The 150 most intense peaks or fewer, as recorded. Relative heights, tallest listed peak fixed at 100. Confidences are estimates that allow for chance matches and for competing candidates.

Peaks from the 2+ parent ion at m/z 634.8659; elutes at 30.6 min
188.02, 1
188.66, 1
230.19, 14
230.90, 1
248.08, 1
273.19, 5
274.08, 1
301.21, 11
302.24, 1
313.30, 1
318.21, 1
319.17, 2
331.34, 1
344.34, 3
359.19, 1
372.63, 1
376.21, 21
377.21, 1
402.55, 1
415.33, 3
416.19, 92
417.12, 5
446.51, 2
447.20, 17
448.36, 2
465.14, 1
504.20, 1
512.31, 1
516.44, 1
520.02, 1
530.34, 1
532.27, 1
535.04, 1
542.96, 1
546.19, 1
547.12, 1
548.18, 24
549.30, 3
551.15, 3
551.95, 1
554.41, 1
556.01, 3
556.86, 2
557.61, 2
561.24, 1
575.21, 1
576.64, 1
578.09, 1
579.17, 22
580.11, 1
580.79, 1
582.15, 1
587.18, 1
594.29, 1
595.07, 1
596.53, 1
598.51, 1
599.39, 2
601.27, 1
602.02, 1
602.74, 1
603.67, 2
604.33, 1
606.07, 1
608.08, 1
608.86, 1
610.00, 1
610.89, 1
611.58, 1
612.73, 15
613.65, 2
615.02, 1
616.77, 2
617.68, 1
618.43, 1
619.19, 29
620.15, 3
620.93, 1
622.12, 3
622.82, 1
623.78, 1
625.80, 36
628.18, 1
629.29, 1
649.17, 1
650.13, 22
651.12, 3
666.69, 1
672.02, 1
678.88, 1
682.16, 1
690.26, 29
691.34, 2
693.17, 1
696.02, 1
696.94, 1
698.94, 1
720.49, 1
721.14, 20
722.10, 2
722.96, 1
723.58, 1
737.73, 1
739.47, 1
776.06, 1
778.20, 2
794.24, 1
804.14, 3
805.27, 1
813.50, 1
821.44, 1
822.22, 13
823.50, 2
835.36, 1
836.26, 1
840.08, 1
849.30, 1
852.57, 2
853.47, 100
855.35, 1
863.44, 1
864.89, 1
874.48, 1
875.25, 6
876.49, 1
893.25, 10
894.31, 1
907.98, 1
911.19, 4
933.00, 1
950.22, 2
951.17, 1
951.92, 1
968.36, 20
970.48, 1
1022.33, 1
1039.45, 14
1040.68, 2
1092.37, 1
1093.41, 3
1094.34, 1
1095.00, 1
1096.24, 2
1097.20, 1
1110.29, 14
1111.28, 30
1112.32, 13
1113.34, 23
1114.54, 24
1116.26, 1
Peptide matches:
  (tmt)-ADYAATAK(tmt) (very high, 99%)
PTMs: a TMT 6/10/11-plex tag on the N-terminus and a TMT 6/10/11-plex tag on K8
Chemical formula: C51[13C]8H95N11[15N]2O17
Share of listed intensity explained: 68%
Neutral mass: 1267.717 Da
Order not fixed by the main ion series: none
Marked peaks: 273.19 a1+ | 301.21 y4-H2O++ or b1+ | 376.21 y1+ | 377.21 y1+ iso1 | 416.19 b2+ | 417.12 b2+ iso1 | 447.20 y2+ | 448.36 y2+ iso1 | 548.18 y3+ | 549.30 y3+ iso1 | 551.15 a3+ | 579.17 b3+ | 580.11 b3+ iso1 | 619.19 y4+ | 620.15 y4+ iso1 | 622.12 a4+ | 625.80 parent-H2O++ | 650.13 b4+ | 651.12 b4+ iso1 | 690.26 y5+ | 691.34 y5+ iso1 | 721.14 b5+ | 722.10 b5+ iso1 | 804.14 b6-H2O+ | 805.27 b6-H2O+ iso1 | 822.22 b6+ | 853.47 y6+ | 875.25 b7-H2O+ | 893.25 b7+ | 894.31 b7+ iso1 | 968.36 y7+

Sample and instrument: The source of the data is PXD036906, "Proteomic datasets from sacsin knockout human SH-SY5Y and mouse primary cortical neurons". Species sampled: Mus musculus. The proteins had been digested by trypsin. Fragmentation = CID. The fragment scans are low resolution (about ±0.5 m/z).